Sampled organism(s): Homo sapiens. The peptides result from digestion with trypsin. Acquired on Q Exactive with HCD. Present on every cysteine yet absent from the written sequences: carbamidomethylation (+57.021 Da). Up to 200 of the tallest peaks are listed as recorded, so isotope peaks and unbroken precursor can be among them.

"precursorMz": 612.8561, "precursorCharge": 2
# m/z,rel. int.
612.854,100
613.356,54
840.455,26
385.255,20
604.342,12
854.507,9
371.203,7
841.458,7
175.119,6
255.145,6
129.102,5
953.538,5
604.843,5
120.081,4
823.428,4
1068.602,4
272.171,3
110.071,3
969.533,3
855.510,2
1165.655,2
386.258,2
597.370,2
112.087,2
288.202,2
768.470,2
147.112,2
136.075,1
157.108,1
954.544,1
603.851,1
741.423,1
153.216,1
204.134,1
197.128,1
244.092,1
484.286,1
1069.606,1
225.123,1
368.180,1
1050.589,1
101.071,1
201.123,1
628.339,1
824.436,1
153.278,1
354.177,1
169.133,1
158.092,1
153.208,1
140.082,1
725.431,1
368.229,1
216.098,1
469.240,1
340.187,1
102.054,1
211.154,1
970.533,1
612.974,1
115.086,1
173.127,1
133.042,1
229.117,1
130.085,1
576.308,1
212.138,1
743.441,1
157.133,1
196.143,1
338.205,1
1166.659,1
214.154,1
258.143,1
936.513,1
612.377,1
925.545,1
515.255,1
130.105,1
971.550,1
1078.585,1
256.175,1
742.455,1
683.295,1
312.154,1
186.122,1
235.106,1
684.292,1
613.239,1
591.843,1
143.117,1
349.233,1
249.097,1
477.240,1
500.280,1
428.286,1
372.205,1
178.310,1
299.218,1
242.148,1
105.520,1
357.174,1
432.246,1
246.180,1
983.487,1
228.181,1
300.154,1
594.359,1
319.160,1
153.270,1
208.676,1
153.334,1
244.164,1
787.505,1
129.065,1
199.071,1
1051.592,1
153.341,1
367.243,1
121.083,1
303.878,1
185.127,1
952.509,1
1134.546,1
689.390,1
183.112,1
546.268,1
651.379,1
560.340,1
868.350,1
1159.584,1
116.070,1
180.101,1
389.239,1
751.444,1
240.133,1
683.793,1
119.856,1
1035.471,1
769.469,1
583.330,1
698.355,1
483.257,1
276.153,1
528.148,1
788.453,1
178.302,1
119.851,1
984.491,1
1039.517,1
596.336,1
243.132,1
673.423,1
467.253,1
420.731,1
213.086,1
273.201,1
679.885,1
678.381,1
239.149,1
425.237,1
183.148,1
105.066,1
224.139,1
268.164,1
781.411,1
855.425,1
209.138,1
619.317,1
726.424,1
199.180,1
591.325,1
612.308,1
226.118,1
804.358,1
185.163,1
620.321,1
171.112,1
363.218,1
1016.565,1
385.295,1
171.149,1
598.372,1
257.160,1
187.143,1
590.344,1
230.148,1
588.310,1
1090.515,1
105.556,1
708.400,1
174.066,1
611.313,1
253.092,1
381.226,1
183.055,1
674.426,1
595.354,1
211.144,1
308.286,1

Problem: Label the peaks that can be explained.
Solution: 175.12 y1 +R | 272.17 y2 +P | 385.26 y3 +L | 500.28 y4 +D | 628.34 y5 +Q | 741.42 y6 +I | 854.51 y7 +L | 969.53 y8 +D | 1068.60 y9 +V | 256.18 b2 +RV | 371.20 b3 +D | 484.29 b4 +L | 597.37 b5 +I | 725.43 b6 +Q | 363.22 b6++ | 840.46 b7 +D | 420.73 b7++ | 953.54 b8 +L | 1050.59 b9 +P | 157.11 y1-H2O | 158.09 y1-NH3 | 255.15 y2-NH3 | 367.24 y3-H2O | 368.23 y3-NH3 | 483.26 y4-NH3 | 952.51 y8-NH3 | 239.15 b2-NH3 | 354.18 b3-NH3 | 708.40 b6-NH3 | 823.43 b7-NH3 | 936.51 b8-NH3 | 228.18 a2 | 925.55 a8 | 603.85 precursor-H2O++ | 604.34 precursor-NH3++ | 612.85 precursor++ | 183.15 internal-LP-CO | 201.12 internal-DL-CO | 211.14 internal-LP | 216.10 internal-QD-CO | 229.12 internal-DL | 244.09 internal-QD | 357.17 internal-IQD | 101.07 imm(Q) | 112.09 imm(R-NH3) | 372.21 b3 isotope | 386.26 y3 isotope | 598.37 b5 isotope | 604.84 precursor-NH3++ isotope | 613.36 precursor++ isotope | 824.44 b7-NH3 isotope | 841.46 b7 isotope | 855.51 y7 isotope | 954.54 b8 isotope | 970.53 y8 isotope | 1051.59 b9 isotope | 1069.61 y9 isotope

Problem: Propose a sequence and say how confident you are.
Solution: RVDLIQDLPR [near certain]
Probable second peptide in the scan: QLKEHAVEGDCDFQLLKLDGK [z=4] - 147.11 y1 | 204.13 y2 | 242.15 b2 | 319.16 y3 | 432.25 y4 | 560.34 y5 | 673.42 y6